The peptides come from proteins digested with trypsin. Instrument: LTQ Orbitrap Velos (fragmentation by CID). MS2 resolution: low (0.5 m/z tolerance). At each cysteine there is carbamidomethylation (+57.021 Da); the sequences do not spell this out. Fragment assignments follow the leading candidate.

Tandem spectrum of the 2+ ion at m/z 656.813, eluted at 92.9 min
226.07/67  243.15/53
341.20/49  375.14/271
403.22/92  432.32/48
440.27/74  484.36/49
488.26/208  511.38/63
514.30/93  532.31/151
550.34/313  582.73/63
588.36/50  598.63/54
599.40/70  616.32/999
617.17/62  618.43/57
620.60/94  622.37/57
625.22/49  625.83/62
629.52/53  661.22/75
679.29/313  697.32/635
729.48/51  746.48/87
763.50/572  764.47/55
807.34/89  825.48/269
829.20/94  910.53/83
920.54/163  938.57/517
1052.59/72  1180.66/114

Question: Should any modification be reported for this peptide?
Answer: No, nothing to report.

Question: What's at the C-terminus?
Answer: That is asparagine (N).

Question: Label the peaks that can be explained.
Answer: {"243.15": "y2-H2O+", "375.14": "y3+", "403.22": "b4+", "488.26": "y4+", "532.31": "b5-H2O+", "550.34": "b5+", "599.40": "y5-NH3+", "616.32": "y5+", "617.17": "y5+ iso1", "679.29": "b6-H2O+", "697.32": "b6+", "746.48": "y6-NH3+", "763.50": "y6+", "764.47": "y6+ iso1", "807.34": "b7-H2O+", "825.48": "b7+", "910.53": "y7+", "920.54": "b8-H2O+", "938.57": "b8+", "1052.59": "b9+", "1180.66": "b10+"}

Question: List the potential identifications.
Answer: SSLDFFQINQN, secure

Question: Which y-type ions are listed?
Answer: y3, y4, y5, y6 and y7.